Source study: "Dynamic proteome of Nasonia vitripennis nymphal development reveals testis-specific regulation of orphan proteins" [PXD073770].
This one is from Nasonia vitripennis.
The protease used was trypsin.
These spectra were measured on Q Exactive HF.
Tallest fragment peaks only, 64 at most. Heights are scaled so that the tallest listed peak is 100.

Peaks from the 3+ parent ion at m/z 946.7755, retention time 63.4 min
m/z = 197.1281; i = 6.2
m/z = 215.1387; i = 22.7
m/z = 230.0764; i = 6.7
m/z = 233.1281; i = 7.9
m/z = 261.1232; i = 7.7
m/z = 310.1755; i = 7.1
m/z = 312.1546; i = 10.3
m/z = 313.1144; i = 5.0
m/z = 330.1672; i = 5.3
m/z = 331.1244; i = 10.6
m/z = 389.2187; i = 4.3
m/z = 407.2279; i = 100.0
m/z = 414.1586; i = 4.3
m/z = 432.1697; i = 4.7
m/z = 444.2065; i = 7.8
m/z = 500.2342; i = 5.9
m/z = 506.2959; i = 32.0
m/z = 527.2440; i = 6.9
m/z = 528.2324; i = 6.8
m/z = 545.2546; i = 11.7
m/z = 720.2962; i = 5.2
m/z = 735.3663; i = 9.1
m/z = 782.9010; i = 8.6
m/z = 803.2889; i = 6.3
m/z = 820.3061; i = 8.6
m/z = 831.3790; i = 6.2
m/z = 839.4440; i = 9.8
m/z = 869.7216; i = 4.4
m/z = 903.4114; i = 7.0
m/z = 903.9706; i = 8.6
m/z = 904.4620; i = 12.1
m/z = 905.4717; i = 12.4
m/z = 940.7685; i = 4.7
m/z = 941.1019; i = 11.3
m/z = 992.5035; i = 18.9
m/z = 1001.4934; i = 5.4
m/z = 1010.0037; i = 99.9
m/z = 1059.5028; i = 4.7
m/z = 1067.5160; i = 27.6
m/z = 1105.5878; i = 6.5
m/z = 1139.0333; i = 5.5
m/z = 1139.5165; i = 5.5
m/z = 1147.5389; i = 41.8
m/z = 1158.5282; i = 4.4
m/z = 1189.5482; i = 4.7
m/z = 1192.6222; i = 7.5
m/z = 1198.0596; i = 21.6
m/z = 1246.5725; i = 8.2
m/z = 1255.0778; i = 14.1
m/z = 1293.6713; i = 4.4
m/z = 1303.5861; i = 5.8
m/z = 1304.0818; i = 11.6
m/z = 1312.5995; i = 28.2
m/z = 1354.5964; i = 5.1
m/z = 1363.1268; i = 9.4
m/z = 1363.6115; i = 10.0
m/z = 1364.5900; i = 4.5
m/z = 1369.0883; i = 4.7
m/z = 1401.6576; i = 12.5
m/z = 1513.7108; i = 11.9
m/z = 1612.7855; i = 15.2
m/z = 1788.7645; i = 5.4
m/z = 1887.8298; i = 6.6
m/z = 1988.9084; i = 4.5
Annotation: {"310.1755": "y2", "407.2279": "y3", "506.2959": "y4", "735.3663": "y6", "905.4717": "y8", "992.5035": "y9", "1105.5878": "y10", "1192.6222": "y11", "1293.6713": "y12", "782.9010": "y14 2+", "839.4440": "y15 2+", "903.9706": "y16 2+", "1010.0037": "y18 2+", "1067.5160": "y19 2+", "1147.5389": "y20 2+", "1198.0596": "y21 2+", "1255.0778": "y22 2+", "1312.5995": "y23 2+", "1363.1268": "y24 2+", "215.1387": "b2", "330.1672": "b3", "444.2065": "b4", "545.2546": "b5", "820.3061": "b7", "389.2187": "y3-H2O", "1001.4934": "y18-NH3 2+", "1189.5482": "y21-NH3 2+", "1246.5725": "y22-NH3 2+", "1303.5861": "y23-H2O 2+", "1304.0818": "y23-NH3 2+", "1354.5964": "y24-NH3 2+", "197.1281": "b2-H2O", "312.1546": "b3-H2O", "527.2440": "b5-H2O", "528.2324": "b5-NH3", "803.2889": "b7-NH3", "940.7685": "parent-H2O 3+", "941.1019": "parent-NH3 3+", "230.0764": "int(DN)", "233.1281": "int(PY-CO)", "261.1232": "int(PY)", "313.1144": "int(TDN-H2O)", "331.1244": "int(TDN)", "432.1697": "int(TDNT)"}
Proposed sequence: LTDNTC(+57.02)DPDEIRDTSLSGINDVPYK (very high)
Modified residues: carbamidomethylation on C6 | Elemental formula: C118H188N32O47S | Calculated monoisotopic mass: 2837.3025 Da | Precursor error: +0.8 ppm | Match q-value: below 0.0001 | Stretches of unproven order: P8-D9, R12-D13, G18-I19, N20-D21, Y24-K25